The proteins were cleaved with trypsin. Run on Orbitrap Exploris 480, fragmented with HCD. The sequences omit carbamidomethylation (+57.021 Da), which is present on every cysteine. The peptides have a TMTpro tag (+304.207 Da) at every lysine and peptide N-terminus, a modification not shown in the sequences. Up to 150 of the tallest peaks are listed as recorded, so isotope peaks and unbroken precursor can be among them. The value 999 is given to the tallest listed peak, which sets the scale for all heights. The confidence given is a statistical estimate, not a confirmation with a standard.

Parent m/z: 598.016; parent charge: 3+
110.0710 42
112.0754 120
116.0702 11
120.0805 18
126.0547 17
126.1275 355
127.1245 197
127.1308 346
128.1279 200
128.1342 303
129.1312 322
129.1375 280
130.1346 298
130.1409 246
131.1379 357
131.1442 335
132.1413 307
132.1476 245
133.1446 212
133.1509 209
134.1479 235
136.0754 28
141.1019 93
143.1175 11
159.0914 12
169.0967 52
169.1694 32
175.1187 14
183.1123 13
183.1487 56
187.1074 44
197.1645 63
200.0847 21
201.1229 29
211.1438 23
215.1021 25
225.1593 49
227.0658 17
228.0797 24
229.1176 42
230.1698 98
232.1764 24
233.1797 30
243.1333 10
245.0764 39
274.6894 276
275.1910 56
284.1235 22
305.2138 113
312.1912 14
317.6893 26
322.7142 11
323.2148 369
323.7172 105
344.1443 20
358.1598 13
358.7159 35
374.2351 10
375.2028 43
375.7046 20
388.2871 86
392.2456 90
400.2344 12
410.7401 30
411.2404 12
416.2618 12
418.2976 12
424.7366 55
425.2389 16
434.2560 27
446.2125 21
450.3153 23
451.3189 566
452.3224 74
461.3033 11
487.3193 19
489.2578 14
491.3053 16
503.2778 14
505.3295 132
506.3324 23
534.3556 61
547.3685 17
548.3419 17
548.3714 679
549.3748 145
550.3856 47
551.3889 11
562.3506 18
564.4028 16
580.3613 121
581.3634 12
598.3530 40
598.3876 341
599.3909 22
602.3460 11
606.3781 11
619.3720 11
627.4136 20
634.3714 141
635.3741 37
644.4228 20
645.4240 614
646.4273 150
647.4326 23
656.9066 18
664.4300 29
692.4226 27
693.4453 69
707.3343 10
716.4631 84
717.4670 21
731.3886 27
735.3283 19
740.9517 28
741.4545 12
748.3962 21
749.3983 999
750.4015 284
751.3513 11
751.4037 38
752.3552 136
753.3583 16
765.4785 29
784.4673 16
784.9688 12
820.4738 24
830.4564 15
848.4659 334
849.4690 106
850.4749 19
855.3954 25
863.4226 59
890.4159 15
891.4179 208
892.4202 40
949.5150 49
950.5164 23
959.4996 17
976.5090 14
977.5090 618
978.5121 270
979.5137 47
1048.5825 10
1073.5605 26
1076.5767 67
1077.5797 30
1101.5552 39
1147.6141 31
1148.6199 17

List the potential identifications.
- SIEDVEVAPPK (confidence 0.99)

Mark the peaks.
| m/z | ion |
|---|---|
| 451.3189 | y1 |
| 548.3714 | y2 |
| 274.6894 | y2++ |
| 645.4240 | y3 |
| 323.2148 | y3++ |
| 716.4631 | y4 |
| 392.2456 | b1 |
| 505.3295 | b2 |
| 634.3714 | b3 |
| 749.3983 | b4 |
| 848.4659 | b5 |
| 977.5090 | b6 |
| 1076.5767 | b7 |
| 1147.6141 | b8 |
| 627.4136 | y3-H2O |
| 487.3193 | b2-H2O |
| 731.3886 | b4-H2O |
| 830.4564 | b5-H2O |
| 959.4996 | b6-H2O |
| 606.3781 | a3 |
| 820.4738 | a5 |
| 949.5150 | a6 |
| 1048.5825 | a7 |
| 141.1019 | int(AP-CO) |
| 169.0967 | int(AP) |
| 187.1074 | int(DV-CO) |
| 201.1229 | int(VE-CO) |
| 215.1021 | int(DV) |
| 227.0658 | int(ED-H2O) |
| 229.1176 | int(VE) |
| 243.1333 | int(IE) |
| 245.0764 | int(ED) |
| 344.1443 | int(EDV) |
| 358.1598 | int(IED) |
| 305.2138 | intact tag |
| 126.1275 | reporter ion |
| 127.1245 | reporter ion |
| 127.1308 | reporter ion |
| 128.1279 | reporter ion |
| 128.1342 | reporter ion |
| 129.1312 | reporter ion |
| 129.1375 | reporter ion |
| 130.1346 | reporter ion |
| 130.1409 | reporter ion |
| 131.1379 | reporter ion |
| 131.1442 | reporter ion |
| 132.1413 | reporter ion |
| 132.1476 | reporter ion |
| 133.1446 | reporter ion |
| 133.1509 | reporter ion |
| 134.1479 | reporter ion |
| 275.1910 | y2++ isotope |
| 323.7172 | y3++ isotope |
| 452.3224 | y1 isotope |
| 506.3324 | b2 isotope |
| 549.3748 | y2 isotope |
| 635.3741 | b3 isotope |
| 646.4273 | y3 isotope |
| 647.4326 | y3 2nd isotope |
| 717.4670 | y4 isotope |
| 750.4015 | b4 isotope |
| 751.4037 | b4 2nd isotope |
| 849.4690 | b5 isotope |
| 850.4749 | b5 2nd isotope |
| 950.5164 | a6 isotope |
| 978.5121 | b6 isotope |
| 979.5137 | b6 2nd isotope |
| 1077.5797 | b7 isotope |
| 1148.6199 | b8 isotope |

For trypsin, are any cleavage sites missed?
No site was missed.

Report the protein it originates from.
All-trans-retinol dehydrogenase [NAD(+)] ADH1B (ADH1B, P00325), residues 23 to 33.

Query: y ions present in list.
y1, y2, y3 and y4.

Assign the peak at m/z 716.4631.
The signal at m/z 716.4631 corresponds to y4, namely the last 4 residues (APPK), charge 1+.